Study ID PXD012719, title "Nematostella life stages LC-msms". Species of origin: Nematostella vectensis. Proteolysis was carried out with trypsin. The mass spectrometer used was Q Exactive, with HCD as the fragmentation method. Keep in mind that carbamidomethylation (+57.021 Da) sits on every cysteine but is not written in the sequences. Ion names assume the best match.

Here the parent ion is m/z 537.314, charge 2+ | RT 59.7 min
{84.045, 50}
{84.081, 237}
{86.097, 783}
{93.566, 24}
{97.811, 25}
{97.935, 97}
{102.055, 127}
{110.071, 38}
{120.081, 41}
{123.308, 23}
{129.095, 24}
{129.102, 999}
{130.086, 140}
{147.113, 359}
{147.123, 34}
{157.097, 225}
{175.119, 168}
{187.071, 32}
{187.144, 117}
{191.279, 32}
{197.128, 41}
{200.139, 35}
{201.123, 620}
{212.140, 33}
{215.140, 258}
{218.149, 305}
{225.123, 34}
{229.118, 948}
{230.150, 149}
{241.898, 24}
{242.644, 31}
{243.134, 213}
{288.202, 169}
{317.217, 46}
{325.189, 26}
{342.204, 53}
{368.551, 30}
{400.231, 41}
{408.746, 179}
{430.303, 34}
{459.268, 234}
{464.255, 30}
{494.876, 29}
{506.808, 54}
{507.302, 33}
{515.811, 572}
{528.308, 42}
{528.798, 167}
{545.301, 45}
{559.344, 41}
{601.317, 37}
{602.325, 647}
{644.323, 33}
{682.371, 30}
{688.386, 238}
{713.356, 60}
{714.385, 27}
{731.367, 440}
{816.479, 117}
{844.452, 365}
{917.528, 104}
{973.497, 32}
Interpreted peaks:
m/z 147.11: y1
m/z 218.15: y2
m/z 317.22: y3
m/z 430.30: y4
m/z 559.34: y5
m/z 688.39: y6
m/z 816.48: y7
m/z 408.75: y7++
m/z 917.53: y8
m/z 459.27: y8++
m/z 157.10: b1
m/z 644.32: b5
m/z 464.26: b8++
m/z 130.09: y1-NH3
m/z 200.14: y2-H2O
m/z 201.12: y2-NH3
m/z 400.23: y7-NH3++
m/z 129.10: a1
m/z 230.15: a2
m/z 528.31: parent-H2O++
m/z 528.80: parent-NH3++
m/z 215.14: internal EI-CO
m/z 225.12: internal EI-H2O
m/z 243.13: internal EI
m/z 342.20: internal EIV
m/z 84.05: immonium E-H2O
m/z 84.08: immonium K-NH3
m/z 86.10: immonium L/I
m/z 102.06: immonium E
Leading candidate: [Carbamyl]-LTKEEIVAK
Conf.: fairly high, 90%
PTMs: carbamylation on the N-terminus
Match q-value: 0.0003
Species: Nematostella vectensis
Neutral mass: 1072.613 Da
Residues the ladder does not order: none